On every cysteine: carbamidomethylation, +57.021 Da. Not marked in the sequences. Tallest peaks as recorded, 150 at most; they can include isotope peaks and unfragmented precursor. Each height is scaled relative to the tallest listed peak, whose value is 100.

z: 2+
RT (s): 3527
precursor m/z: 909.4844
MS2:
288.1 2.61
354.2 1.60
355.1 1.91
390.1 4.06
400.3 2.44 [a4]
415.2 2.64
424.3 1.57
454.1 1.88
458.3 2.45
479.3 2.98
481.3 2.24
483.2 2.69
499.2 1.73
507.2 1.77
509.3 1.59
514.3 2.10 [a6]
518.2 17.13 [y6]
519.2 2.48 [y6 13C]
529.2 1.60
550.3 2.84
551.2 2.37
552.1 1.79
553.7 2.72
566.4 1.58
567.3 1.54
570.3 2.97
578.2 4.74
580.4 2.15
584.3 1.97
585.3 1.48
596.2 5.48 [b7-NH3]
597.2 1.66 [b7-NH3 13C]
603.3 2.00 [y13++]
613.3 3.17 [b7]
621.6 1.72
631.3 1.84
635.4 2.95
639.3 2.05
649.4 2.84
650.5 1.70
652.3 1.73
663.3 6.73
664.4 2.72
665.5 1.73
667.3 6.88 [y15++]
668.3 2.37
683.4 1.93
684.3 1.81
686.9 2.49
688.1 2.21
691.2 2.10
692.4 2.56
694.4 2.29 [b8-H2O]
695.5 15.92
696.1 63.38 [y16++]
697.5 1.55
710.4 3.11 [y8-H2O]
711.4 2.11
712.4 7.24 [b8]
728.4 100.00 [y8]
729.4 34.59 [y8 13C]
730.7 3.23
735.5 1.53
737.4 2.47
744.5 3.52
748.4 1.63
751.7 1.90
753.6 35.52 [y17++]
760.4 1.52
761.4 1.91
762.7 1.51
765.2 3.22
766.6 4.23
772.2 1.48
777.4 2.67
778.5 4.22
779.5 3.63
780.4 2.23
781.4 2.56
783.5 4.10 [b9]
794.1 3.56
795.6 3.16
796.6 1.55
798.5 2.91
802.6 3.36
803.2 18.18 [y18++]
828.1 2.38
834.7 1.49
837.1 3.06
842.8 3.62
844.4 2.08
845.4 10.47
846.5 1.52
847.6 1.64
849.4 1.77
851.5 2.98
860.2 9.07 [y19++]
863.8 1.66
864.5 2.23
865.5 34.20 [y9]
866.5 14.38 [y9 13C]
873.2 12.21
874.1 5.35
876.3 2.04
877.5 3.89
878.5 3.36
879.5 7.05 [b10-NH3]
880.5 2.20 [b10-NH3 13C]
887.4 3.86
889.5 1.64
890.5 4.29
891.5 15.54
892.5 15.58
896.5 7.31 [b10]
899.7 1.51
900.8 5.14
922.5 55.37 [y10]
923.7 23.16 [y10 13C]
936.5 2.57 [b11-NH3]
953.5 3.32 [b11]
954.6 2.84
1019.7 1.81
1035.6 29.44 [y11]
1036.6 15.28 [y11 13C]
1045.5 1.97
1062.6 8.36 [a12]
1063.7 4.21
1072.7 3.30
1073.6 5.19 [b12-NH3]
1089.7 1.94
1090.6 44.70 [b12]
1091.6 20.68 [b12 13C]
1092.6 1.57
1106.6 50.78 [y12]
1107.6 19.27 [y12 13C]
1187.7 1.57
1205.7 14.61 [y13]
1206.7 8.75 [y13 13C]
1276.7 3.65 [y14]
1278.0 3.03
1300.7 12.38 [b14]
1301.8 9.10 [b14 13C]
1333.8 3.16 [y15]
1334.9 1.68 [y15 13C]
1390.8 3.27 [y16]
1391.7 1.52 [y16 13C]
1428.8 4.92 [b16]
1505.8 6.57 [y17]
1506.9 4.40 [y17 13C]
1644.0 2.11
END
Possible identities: {"VNVN[Deamidated]GGAVALGHPIGASGAR": "very strong"}
Modified residues: deamidation on N4; Chemical formula: C77H128N26O25; Theoretical neutral mass: 1816.9544 Da; Matched intensity: 70%; Backbone bonds with an ion: 14 of 19; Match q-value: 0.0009; Taxon: Thermaerobacillus caldiproteolyticus; Order taken from the database: P13-I14, G15-A16, S17-R20

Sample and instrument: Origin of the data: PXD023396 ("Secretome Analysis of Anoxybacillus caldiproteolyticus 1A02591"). Organism of origin: Thermaerobacillus caldiproteolyticus. Recorded for this sample: strain: 1A02591; material: culture supernatant (secretome); medium: casein medium (0.3% casein, 0.2% yeast extract, artificial seawater, pH 7.5); time: 12 h growth at 55°C; extract: TCA/acetone precipitated proteins, trypsin digest; genome: JAEILW000000000. Protein cleavage by trypsin. Instrument: LTQ Orbitrap Elite (fragmentation by CID). Fragment masses are of low resolution, good to about 0.5 m/z.